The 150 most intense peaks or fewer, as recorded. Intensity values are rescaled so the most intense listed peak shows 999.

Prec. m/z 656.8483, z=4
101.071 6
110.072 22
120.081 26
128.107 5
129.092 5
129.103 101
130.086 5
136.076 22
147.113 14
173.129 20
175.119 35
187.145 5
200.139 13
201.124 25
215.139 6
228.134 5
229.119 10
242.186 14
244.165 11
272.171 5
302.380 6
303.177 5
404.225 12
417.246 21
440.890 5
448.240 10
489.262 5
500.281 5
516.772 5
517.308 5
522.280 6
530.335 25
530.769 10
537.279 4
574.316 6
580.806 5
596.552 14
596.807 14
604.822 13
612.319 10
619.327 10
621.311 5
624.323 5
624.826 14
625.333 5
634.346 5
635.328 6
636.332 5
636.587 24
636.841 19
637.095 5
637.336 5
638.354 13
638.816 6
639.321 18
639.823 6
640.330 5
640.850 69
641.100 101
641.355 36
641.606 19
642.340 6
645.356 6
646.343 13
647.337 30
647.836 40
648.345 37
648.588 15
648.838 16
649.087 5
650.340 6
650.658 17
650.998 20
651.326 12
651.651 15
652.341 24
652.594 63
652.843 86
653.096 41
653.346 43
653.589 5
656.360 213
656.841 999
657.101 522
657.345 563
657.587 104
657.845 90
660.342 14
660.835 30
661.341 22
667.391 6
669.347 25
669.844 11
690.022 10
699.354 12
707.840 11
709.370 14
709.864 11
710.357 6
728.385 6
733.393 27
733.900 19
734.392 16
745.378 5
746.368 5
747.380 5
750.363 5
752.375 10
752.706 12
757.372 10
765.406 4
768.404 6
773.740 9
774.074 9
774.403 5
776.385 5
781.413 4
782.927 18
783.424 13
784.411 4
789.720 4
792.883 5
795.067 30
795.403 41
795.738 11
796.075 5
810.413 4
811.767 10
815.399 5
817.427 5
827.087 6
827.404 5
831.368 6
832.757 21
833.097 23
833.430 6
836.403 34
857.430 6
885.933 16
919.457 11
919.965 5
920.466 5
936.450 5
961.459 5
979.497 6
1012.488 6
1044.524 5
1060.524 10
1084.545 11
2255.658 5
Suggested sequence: KLKEEM(ox)EGVVKELAENNHILER
Confidence in the match: confident, 99%
PTMs: oxidation on M6 | Precursor error: +0.1 ppm | Share of listed intensity explained: 24% | Backbone bonds with an ion: 16 of 21
Fragment assignments:
| m/z | ion |
|---|---|
| 175.119 | y1 |
| 417.246 | y3 |
| 530.335 | y4 |
| 667.391 | y5 |
| 448.240 | y7^2 |
| 604.822 | y10^2 |
| 669.347 | y11^2 |
| 733.393 | y12^2 |
| 489.262 | y12^3 |
| 782.927 | y13^2 |
| 522.280 | y13^3 |
| 574.316 | y15^3 |
| 709.370 | y18^3 |
| 752.375 | y19^3 |
| 795.067 | y20^3 |
| 596.552 | y20^4 |
| 832.757 | y21^3 |
| 624.826 | y21^4 |
| 242.186 | b2 |
| 961.459 | b8 |
| 1060.524 | b9 |
| 530.769 | b9^2 |
| 765.406 | b13^2 |
| 979.497 | b17^2 |
| 817.427 | b21^3 |
| 660.342 | y11-H2O^2 |
| 660.835 | y11-NH3^2 |
| 640.850 | precursor-CH4SO^4 |
| 652.341 | precursor-H2O^4 |
| 652.594 | precursor-NH3^4 |
| 110.072 | immonium H |
| 596.807 | y20^4 13C |
| 641.100 | precursor-CH4SO^4 13C |
| 641.355 | precursor-CH4SO^4 13C2 |
| 641.606 | precursor-CH4SO^4 13C3 |
| 652.843 | precursor-NH3^4 13C |
| 653.096 | precursor-NH3^4 13C2 |
| 653.346 | precursor-NH3^4 13C3 |
| 661.341 | y11-NH3^2 13C |
| 669.844 | y11^2 13C |
| 733.900 | y12^2 13C |
| 752.706 | y19^3 13C |
| 783.424 | y13^2 13C |
| 795.403 | y20^3 13C |
| 795.738 | y20^3 13C2 |
| 796.075 | y20^3 13C3 |
| 833.097 | y21^3 13C |
| 833.430 | y21^3 13C2 |

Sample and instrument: The sample was prepared from Homo sapiens. The digesting enzyme was trypsin. Fragmented by HCD.